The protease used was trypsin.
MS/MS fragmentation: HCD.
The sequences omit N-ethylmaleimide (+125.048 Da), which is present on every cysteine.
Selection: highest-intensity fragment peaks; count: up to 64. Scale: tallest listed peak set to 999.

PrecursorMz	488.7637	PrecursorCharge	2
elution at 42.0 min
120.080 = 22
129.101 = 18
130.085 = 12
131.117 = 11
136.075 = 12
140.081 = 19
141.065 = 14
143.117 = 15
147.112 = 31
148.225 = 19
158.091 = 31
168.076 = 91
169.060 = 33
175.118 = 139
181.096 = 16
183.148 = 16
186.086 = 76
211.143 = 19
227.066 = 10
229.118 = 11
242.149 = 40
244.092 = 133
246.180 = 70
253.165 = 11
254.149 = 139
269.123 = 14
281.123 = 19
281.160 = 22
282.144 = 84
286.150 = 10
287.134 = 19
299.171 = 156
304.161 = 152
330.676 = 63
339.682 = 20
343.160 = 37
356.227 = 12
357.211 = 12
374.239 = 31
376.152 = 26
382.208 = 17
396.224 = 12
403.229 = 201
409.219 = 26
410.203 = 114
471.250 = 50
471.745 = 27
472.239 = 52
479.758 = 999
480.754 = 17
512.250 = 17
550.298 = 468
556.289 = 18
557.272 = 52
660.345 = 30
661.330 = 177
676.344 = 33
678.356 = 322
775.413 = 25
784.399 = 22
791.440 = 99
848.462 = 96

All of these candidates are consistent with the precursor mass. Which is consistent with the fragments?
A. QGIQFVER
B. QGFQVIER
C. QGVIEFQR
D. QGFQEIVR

The answer is A, QGIQFVER. Totals of matched b and y ions: 11 for A, 6 for B, 5 for C and 5 for D.

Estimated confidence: 99%
Explained peaks: {"imm F": 120.080, "a2+": 158.091, "b2-H2O+": 168.076, "b2-NH3+": 169.060, "y1+": 175.118, "b2+": 186.086, "int(VE)": 229.118, "int(IQ)": 242.149, "b3-H2O+": 281.160, "b3-NH3+": 282.144, "y2-H2O+": 286.150, "y2-NH3+": 287.134, "b3+": 299.171, "y2+": 304.161, "y5-H2O++": 330.676, "y5++": 339.682, "y6++": 396.224, "y3+": 403.229, "b4-H2O+": 409.219, "b4-NH3+": 410.203, "precursor-H2O++": 479.758, "y4+": 550.298, "b5-H2O+": 556.289, "b5-NH3+": 557.272, "y5-H2O+": 660.345, "y5-NH3+": 661.330, "y5+": 678.356, "b7-H2O+": 784.399, "y6+": 791.440, "y7+": 848.462}